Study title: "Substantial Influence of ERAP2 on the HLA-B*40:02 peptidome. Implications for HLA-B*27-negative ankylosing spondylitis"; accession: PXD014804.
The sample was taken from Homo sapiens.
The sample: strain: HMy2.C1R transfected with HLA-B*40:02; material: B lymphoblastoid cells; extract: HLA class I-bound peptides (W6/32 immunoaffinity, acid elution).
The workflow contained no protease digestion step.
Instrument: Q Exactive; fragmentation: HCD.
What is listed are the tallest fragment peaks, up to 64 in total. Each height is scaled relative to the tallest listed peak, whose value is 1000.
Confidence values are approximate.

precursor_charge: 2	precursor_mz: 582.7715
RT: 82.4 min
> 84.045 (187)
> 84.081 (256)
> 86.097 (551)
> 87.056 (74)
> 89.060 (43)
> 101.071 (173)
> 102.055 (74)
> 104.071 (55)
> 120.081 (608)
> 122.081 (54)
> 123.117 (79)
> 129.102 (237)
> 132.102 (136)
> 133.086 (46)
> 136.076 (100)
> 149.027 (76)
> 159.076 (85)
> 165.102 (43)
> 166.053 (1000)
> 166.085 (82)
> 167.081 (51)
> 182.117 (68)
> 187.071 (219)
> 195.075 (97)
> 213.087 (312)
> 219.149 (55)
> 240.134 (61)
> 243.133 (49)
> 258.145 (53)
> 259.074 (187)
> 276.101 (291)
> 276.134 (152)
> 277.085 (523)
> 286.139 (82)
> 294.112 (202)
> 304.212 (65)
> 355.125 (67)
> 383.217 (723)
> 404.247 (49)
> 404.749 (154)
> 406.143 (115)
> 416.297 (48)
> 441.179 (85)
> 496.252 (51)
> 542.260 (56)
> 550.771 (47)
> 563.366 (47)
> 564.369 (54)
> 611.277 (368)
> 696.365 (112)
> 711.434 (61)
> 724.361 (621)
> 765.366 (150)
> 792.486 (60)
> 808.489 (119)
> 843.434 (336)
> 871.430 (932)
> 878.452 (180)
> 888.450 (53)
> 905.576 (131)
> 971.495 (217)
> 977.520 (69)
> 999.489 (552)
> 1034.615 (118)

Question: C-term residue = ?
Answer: Methionine [M].

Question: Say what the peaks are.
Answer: 166.053 y_1+, 294.112 y_2+, 441.179 y_3+, 496.252 b_4+, 611.277 b_5+, 724.361 b_6+, 871.430 b_7+, 999.489 b_8+, 276.101 y_2-H2O+, 277.085 y_2-NH3+, 84.045 a_1+, 213.087 a_2+, 696.365 a_6+, 843.434 a_7+, 971.495 a_8+, 550.771 precursor-CH4SO++, 276.134 FQ internal, 86.097 immonium L/I, 101.071 immonium Q, 102.055 immonium E, 120.081 immonium F

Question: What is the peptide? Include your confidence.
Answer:
- [Gln->pyro-Glu]-QEVRDLFQM[Oxidation] (99%)

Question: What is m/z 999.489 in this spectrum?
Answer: The ion at m/z 999.489 is b_8+, corresponding to the first 8 residues (QEVRDLFQ), charge 1+.

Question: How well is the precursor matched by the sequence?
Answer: m/z calculated: 582.7713. Resulting error: +0.3 ppm.